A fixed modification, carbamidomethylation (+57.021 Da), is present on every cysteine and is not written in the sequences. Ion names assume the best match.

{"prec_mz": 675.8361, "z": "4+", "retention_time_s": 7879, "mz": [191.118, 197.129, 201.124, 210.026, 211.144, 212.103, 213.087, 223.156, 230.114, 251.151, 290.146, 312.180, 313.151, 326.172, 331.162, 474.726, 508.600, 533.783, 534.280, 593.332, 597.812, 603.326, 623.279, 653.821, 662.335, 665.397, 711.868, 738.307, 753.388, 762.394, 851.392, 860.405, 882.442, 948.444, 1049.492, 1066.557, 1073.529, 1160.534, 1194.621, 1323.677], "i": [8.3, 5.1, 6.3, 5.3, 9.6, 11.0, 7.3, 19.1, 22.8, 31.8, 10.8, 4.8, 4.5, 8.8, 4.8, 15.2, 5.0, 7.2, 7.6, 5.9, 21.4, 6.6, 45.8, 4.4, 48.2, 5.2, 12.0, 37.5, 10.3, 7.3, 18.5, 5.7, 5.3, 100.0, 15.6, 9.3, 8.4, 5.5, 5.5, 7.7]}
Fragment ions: [(290.15, "y2"), (623.28, "y5"), (738.31, "y6"), (851.39, "y7"), (948.44, "y8"), (474.73, "y8++"), (1049.49, "y9"), (251.15, "b2"), (593.33, "b4"), (1066.56, "b9"), (533.78, "b9++"), (1194.62, "b10"), (597.81, "b10++"), (662.34, "b11++"), (711.87, "b12++"), (762.39, "b13++"), (508.60, "b13+++"), (1160.53, "y10-NH3"), (653.82, "b11-NH3++"), (753.39, "b13-H2O++"), (223.16, "a2"), (201.12, "int(VT)"), (211.14, "int(PL)"), (212.10, "int(TQ-H2O)"), (230.11, "int(TQ)"), (313.15, "int(TQT-H2O)"), (326.17, "int(PLD)"), (331.16, "int(TQT)")]
Sequence: HLWRPFSAAQEVTQTPLDGFEDR
Conf.: confident, 99%
Theoretical neutral mass: 2699.3092 Da; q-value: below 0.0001; Source protein: Uncharacterized protein (LtaPh_0200400, A0A640K8F8)

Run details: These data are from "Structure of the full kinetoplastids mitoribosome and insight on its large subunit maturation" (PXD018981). Organisms in this study: Leishmania tarentolae and Trypanosoma cruzi cruzi. The sample was digested using trypsin. Setup: Q Exactive, HCD.